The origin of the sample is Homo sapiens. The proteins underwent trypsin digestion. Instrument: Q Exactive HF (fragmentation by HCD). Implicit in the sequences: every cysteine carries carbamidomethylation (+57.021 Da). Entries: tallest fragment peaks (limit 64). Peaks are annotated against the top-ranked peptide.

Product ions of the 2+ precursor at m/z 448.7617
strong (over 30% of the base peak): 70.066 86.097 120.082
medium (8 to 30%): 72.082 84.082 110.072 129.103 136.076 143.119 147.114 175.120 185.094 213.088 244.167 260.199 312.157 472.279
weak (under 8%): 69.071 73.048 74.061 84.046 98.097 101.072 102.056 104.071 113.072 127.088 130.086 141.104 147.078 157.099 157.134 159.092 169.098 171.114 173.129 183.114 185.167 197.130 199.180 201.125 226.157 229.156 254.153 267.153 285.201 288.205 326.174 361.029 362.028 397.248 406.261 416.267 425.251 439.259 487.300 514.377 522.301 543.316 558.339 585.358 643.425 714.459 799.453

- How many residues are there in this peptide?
  It contains 8 residues.

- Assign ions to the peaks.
  imm L/I = 86.097, imm P = 70.066, imm V = 72.082, y1 = 147.114, b2 = 213.088, y1-H2O = 129.103, imm K-NH3 = 84.082, b3 = 312.157, y2 = 260.199, y4 = 472.279, a2 = 185.094, y1-NH3 = 130.086, int(LPD) = 326.174, b5 = 522.301, int(LPDL) = 439.259, y5 = 585.358, y7 = 799.453

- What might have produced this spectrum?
  PDVLPDLK
Est. probability: 99%